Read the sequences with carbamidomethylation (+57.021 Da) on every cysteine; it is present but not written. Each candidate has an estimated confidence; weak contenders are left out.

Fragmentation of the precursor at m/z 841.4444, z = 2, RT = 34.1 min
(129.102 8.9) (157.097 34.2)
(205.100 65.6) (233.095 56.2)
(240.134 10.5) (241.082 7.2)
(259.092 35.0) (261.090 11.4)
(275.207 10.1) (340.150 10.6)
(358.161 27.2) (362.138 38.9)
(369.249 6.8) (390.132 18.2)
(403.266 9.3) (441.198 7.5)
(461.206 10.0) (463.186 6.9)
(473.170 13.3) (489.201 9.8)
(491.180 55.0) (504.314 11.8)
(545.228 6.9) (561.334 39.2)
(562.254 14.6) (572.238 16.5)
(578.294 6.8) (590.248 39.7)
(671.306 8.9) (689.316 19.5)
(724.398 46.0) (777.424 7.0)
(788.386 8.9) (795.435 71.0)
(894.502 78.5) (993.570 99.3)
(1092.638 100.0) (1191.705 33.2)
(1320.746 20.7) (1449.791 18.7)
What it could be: {"TMEEVVVVAYGTQKK": "confident"}
Chemical formula: C74H124N18O24S; Calculated mass: 1680.8757 Da; Precursor error: -0.8 ppm; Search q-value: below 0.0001; Neutral mass: 1680.874 Da
Peaks accounted for: 129.10 = y1-H2O, 205.10 = a2, 233.10 = b2, 241.08 = int EE-H2O, 259.09 = int EE, 261.09 = int ME, 275.21 = y2, 340.15 = int EEV-H2O, 358.16 = int EEV, 362.14 = b3, 369.25 = int VVVA, 390.13 = int MEE, 403.27 = y3, 463.19 = a4, 473.17 = b4-H2O, 489.20 = int MEEV, 491.18 = b4, 504.31 = y4, 561.33 = y5, 562.25 = a5, 572.24 = b5-H2O, 590.25 = b5, 671.31 = b6-H2O, 689.32 = b6, 724.40 = y6, 777.42 = y7-H2O, 788.39 = b7, 795.44 = y7, 894.50 = y8, 993.57 = y9, 1092.64 = y10, 1191.71 = y11, 1320.75 = y12, 1449.79 = y13

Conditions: The sample was prepared from Prevotella intermedia ATCC 25611 = DSM 20706. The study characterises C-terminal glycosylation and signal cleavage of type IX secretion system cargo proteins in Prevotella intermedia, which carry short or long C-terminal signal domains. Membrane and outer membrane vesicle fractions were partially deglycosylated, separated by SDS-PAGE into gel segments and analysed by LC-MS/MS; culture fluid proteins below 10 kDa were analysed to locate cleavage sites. Sample details: strain: ATCC 25611; medium: brain-heart infusion and tryptic soy broth with hemin, vitamin K and cysteine; time: 24 h growth. Proteins were cut into peptides with trypsin. The experiment used Orbitrap Fusion Lumos as its mass spectrometer.